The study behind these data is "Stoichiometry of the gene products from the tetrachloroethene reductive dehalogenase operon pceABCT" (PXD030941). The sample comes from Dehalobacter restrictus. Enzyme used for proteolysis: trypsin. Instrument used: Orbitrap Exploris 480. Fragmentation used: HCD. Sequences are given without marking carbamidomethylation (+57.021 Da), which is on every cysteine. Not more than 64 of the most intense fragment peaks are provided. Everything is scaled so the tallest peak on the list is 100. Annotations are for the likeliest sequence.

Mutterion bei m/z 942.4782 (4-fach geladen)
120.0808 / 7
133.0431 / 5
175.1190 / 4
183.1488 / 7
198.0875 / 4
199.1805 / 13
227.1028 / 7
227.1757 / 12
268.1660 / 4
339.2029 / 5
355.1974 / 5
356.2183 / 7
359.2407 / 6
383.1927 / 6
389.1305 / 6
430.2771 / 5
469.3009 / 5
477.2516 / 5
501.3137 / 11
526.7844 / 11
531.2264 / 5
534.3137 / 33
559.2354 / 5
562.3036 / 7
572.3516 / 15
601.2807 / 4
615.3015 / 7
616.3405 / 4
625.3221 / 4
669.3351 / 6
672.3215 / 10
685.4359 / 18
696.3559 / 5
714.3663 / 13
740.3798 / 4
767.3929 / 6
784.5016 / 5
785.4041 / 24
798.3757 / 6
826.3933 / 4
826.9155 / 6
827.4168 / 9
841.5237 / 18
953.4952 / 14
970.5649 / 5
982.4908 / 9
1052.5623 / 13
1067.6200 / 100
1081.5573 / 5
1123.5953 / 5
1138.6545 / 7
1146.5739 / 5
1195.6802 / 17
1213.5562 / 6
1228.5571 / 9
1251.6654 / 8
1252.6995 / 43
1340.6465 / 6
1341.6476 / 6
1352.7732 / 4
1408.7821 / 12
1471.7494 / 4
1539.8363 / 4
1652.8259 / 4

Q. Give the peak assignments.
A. Imm-C(cam) (133.0431) | y1 (175.1190) | a2 (199.1805) | internal-PE (227.1028) | b2 (227.1757) | internal-VAP (268.1660) | internal-VAPA (339.2029) | y3 (359.2407) | internal-DVAP (383.1927) | internal-TDGD (389.1305) | y4 (430.2771) | y5 (501.3137) | y11^2 (534.3137) | y6 (572.3516) | b6 (615.3015) | y7 (685.4359) | b7-H2O (696.3559) | b7 (714.3663) | b8-H2O (767.3929) | y8 (784.5016) | b8 (785.4041) | y9 (841.5237) | b10 (953.4952) | y10 (970.5649) | b11 (1052.5623) | y11 (1067.6200) | b12 (1123.5953) | y12 (1138.6545) | y13 (1195.6802) | y14 (1252.6995) | b14 (1340.6465) | b14 M+1 (1341.6476) | y16 (1408.7821) | y17 (1539.8363)

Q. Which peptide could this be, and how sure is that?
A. LITDGDVAPAVACGLEGSGVDVMMGVGGAPEGVLAAAALR
Certainty: high

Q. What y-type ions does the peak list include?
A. y1, y3, y4, y5, y6, y7, y8, y9, y10, y11, y12, y13, y14, y16 and y17.

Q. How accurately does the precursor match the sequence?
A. Calculated m/z 942.4758 implies an error of +2.6 ppm.

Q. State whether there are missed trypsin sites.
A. The peptide contains none.